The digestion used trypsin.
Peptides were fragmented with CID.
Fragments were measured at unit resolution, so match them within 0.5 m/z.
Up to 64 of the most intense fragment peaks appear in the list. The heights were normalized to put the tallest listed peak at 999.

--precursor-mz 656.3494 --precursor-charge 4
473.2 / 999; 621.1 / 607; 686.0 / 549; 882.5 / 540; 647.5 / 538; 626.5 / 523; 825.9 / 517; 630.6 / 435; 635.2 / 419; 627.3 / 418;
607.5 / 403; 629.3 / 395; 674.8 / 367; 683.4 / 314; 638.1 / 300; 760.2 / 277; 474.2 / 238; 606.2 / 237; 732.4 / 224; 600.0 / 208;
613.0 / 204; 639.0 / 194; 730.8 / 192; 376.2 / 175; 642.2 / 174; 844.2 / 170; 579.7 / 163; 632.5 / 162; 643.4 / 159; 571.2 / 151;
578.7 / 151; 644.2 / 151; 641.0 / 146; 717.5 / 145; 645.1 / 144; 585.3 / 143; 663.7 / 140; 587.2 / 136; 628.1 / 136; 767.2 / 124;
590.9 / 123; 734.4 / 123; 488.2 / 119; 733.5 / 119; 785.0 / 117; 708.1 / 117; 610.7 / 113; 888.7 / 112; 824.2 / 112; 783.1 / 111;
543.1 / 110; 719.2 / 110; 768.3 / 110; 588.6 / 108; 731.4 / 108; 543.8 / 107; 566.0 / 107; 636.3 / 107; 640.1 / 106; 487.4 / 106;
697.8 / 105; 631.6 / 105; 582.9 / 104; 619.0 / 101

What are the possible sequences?
[TMT6plex]-DLQEEMNYITAIIEEQPK[TMT6plex]
Confidence in the match: 99%

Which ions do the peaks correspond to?
* 376.2 = y1
* 473.2 = y2
* 629.3 = y9(2+)
* 686.0 = y10(2+)
* 683.4 = b9(2+)
* 825.9 = b12(2+)
* 882.5 = b13(2+)
* 474.2 = y2 iso1

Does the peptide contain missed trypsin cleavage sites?
The peptide contains none.

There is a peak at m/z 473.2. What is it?
At m/z 473.2 the ion is y2, which denotes the last 2 residues (PK), charge 1+.